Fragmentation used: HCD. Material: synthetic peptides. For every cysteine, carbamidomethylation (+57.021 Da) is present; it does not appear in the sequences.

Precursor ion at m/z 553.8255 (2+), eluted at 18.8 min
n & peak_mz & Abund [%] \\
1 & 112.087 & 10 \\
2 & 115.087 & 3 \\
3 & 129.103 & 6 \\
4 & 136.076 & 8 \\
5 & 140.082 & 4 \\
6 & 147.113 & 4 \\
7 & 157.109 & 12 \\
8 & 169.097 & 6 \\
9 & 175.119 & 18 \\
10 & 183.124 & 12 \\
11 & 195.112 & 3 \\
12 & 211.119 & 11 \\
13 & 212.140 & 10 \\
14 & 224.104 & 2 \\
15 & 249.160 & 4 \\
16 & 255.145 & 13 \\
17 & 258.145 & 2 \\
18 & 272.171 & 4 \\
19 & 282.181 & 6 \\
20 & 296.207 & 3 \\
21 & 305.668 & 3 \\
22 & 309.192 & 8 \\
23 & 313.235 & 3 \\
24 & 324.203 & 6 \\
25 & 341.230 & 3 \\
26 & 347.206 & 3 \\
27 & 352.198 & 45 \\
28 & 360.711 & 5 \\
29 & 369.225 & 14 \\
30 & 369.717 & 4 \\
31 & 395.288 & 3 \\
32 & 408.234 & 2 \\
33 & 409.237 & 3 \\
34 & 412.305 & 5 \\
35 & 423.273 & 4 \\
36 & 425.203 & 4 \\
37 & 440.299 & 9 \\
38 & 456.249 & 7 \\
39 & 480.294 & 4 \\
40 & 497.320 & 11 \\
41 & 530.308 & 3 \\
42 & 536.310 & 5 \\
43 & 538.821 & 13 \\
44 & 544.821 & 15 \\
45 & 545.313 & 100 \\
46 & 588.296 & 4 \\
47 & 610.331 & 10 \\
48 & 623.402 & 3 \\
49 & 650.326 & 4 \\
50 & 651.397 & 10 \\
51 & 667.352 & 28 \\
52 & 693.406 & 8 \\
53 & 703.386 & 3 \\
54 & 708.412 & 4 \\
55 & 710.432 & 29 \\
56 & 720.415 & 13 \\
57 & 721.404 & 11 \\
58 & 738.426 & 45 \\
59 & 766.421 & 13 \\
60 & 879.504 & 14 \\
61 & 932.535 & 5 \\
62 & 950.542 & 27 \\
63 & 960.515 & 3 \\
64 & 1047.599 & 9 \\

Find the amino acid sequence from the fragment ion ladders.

A neutral mass of 1105.636 Da follows from the precursor at m/z 553.8255 with charge 2+.

y series from the C-terminal end, starting value H2O + H+ (19.018):
y1 175.119: +156.101 = R
y2 272.171: +97.052 = P
y3 369.225: +97.054 = P
y 610.331: +241.106 = a gap, not read here
y 667.352: +57.021 = G
y 766.421: +99.069 = V
y 879.504: +113.083 = L/I
y 950.542: +71.038 = A
Remaining mass between the last y ion and MH+: 156.10 = R

b ladder as read from the N-terminus, with a proton (1.007) as the base:
b 341.230: +340.223 = a gap, not read here
b 440.299: +99.069 = V
b 497.320: +57.021 = G
b 651.397: +154.077 = tentatively G + P, order unknown
b 738.426: +87.029 = S
b 932.535: +194.109 = a mass that would fit P + P
Step from the last b ion to MH+ less water: 156.10 = R

Reading, N- to C-terminus: RALVG[154.077 Da]SPPR (unresolved stretches are given as masses). L stands for leucine or isoleucine, which have the same mass.

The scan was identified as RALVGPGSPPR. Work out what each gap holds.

154.077: PG, 154.074 by calculation
Its calculated mass is 1105.636 Da, and the precursor gives 1105.636.

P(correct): 99%
Peak assignments: 112.087 = immonium R-NH3, 157.109 = y1-H2O+, 175.119 = y1+, 195.112 = PP internal, 211.119 = b2-NH3+, 255.145 = y2-NH3+, 272.171 = y2+, 305.668 = y6++, 313.235 = a3+, 324.203 = b3-NH3+, 341.230 = b3+, 352.198 = y3-NH3+, 360.711 = b8-H2O++, 369.225 = y3+, 369.717 = b8++, 409.237 = b9-H2O++, 412.305 = a4+, 423.273 = b4-NH3+, 440.299 = b4+, 480.294 = b5-NH3+, 497.320 = b5+, 544.821 = p-H2O++, 545.313 = p-NH3++, 610.331 = y6+, 623.402 = a7+, 650.326 = y7-NH3+, 651.397 = b7+, 667.352 = y7+, 710.432 = a8+, 720.415 = b8-H2O+, 721.404 = b8-NH3+, 738.426 = b8+, 766.421 = y8+, 879.504 = y9+, 932.535 = b10+, 950.542 = y10+